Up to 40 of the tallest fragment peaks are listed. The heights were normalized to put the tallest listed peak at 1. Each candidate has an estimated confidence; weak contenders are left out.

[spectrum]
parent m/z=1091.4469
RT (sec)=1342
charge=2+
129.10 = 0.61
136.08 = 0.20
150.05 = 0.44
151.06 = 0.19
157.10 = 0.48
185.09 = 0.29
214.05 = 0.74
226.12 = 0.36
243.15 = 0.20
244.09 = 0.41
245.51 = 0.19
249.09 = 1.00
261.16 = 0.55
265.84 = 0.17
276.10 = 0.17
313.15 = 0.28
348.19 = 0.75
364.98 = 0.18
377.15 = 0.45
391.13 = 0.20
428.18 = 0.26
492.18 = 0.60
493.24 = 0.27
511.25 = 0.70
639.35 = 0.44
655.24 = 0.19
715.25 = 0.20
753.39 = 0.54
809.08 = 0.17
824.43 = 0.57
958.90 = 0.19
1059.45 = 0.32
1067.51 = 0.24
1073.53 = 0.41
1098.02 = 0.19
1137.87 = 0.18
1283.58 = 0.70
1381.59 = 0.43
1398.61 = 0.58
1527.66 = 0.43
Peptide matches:
1. TM(ox)QDYEDSENEANKYSNK, 99%
PTMs: oxidation on M2 | Formula: C88H132N24O39S | Precursor mass error: -0.5 ppm | Matched intensity: 73% | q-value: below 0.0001 | Observed mass: 2180.879 Da | Order not fixed by the main ion series: T1-M2, S8-E9, N10-E11, N17-K18
Annotation: 249.09: b(2)+; 348.19: y(3)+; 1283.58: y(11)+; 511.25: y(4)+; 129.10: y(1)-H2O+; 492.18: b(4)+; 1398.61: y(12)+; 824.43: y(7)+; 261.16: y(2)+; 753.39: y(6)+; 377.15: b(3)+; 639.35: y(5)+; 1381.59: y(12)-NH3+; 1527.66: y(13)+; 244.09: int. QD; 1059.45: parent-CH4SO++; 185.09: b(2)-CH4SO+; 313.15: b(3)-CH4SO+; 493.24: y(4)-H2O+; 428.18: b(4)-CH4SO+; 1067.51: y(9)+; 391.13: int. M(ox)QD; 136.08: Imm-Y; 243.15: y(2)-H2O+; 655.24: b(5)+; 276.10: int. M(ox)Q

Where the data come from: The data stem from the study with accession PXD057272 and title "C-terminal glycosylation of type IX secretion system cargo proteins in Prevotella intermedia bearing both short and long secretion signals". Taxonomy: Prevotella intermedia ATCC 25611 = DSM 20706. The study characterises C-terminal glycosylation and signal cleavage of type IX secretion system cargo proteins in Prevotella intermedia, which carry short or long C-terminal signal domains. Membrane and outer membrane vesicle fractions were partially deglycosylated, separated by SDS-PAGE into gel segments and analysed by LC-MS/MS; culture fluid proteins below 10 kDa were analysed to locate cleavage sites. Recorded for this sample: strain: ATCC 25611; medium: brain-heart infusion and tryptic soy broth with hemin, vitamin K and cysteine; time: 24 h growth. The protease here was trypsin. The instrument was Orbitrap Fusion Lumos.